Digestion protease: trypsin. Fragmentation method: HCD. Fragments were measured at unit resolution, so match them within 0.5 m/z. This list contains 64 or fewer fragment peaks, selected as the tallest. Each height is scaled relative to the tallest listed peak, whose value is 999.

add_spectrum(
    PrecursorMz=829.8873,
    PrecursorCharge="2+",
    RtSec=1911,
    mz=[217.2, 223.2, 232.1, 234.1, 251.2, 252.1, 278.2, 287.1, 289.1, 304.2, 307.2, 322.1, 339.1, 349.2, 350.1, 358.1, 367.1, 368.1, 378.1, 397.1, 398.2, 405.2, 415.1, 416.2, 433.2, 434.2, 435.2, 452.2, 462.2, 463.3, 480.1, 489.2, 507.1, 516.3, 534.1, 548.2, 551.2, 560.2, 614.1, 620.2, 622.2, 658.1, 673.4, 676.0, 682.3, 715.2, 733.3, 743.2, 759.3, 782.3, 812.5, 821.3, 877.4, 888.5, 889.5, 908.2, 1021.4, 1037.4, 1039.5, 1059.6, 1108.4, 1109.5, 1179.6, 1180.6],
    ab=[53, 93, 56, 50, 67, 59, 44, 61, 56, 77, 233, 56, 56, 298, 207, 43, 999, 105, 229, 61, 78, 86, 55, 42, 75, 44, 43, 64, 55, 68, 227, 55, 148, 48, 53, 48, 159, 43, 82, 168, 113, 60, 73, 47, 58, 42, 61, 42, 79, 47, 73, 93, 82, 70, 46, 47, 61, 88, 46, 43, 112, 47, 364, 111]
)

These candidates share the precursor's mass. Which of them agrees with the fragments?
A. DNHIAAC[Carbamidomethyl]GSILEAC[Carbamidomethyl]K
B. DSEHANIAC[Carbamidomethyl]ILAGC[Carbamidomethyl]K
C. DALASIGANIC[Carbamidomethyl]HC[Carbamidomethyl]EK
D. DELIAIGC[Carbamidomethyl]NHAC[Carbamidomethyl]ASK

Answer A: DNHIAAC[Carbamidomethyl]GSILEAC[Carbamidomethyl]K.

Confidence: 0.99
Peak annotations: 307.2 -> y_2; 378.1 -> y_3; 507.1 -> y_4; 620.2 -> y_5; 733.3 -> y_6; 877.4 -> y_8; 1037.4 -> y_9; 1108.4 -> y_10; 1179.6 -> y_11; 367.1 -> b_3; 480.1 -> b_4; 551.2 -> b_5; 622.2 -> b_6; 782.3 -> b_7; 1039.5 -> b_10; 289.1 -> y_2-H2O; 489.2 -> y_4-H2O; 349.2 -> b_3-H2O; 462.2 -> b_4-H2O; 534.1 -> b_5-NH3; 908.2 -> b_9-H2O; 1021.4 -> b_10-H2O; 339.1 -> a_3; 452.2 -> a_4; 368.1 -> b_3+i; 1109.5 -> y_10+i; 1180.6 -> y_11+i